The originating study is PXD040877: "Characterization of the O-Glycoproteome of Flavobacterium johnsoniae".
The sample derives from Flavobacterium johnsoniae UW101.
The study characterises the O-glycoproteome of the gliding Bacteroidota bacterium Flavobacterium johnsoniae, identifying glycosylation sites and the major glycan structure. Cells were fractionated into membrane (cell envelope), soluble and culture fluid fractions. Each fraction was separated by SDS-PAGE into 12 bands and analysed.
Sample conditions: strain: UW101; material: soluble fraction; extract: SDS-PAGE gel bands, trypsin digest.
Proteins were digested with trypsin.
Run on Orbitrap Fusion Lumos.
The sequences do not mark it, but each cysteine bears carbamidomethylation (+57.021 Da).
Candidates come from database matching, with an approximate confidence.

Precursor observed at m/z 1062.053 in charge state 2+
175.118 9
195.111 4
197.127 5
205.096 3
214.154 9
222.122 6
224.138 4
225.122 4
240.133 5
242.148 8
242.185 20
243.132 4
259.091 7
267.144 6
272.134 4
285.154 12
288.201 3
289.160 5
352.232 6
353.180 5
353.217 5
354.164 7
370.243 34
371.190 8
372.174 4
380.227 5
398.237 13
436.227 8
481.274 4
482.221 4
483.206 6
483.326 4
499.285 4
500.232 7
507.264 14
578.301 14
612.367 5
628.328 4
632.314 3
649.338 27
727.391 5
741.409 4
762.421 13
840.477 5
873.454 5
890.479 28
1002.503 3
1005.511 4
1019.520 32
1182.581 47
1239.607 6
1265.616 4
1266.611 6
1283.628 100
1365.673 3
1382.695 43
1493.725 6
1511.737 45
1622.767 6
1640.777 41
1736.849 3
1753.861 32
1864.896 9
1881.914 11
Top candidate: IKQLEEVTYEQIAAAFNR
Est. probability: 99%
Alternatives: none close
Modified residues: none
Formula: C95H151N25O30
Calculated mass: 2122.1059 Da
Intensity explained: 88%
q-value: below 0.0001
Protein: Cytoplasmic peptidoglycan synthetase domain protein (Fjoh_0414, A5FMW6)
Location: 387-404
Protein's organism: Flavobacterium johnsoniae
Neutral mass: 2122.091 Da
Order taken from the database: none
What each peak is: y_1 at 175.118, int(QL-28) at 214.154, int(LE-18) at 225.122, int(QL) at 242.148, b_2 at 242.185, int(LE) at 243.132, int(EE) at 259.091, y_2-17 at 272.134, y_2 at 289.160, b_3-18 at 352.232, int(QLE-18) at 353.180, b_3-17 at 353.217, int(LEE-18) at 354.164, b_3 at 370.243, int(QLE) at 371.190, int(LEE) at 372.174, y_3 at 436.227, b_4 at 483.326, int(KQLE) at 499.285, int(QLEE) at 500.232, y_4 at 507.264, y_5 at 578.301, b_5 at 612.367, y_6-17 at 632.314, y_6 at 649.338, b_6 at 741.409, y_7 at 762.421, b_7 at 840.477, y_8-17 at 873.454, y_8 at 890.479, y_9-17 at 1002.503, y_17^2 at 1005.511, y_9 at 1019.520, y_10 at 1182.581, y_11-18 at 1265.616, y_11-17 at 1266.611, y_11 at 1283.628, y_12-17 at 1365.673, y_12 at 1382.695, y_13-18 at 1493.725, y_13 at 1511.737, y_14-18 at 1622.767, y_14 at 1640.777, y_15-17 at 1736.849, y_15 at 1753.861, y_16-17 at 1864.896, y_16 at 1881.914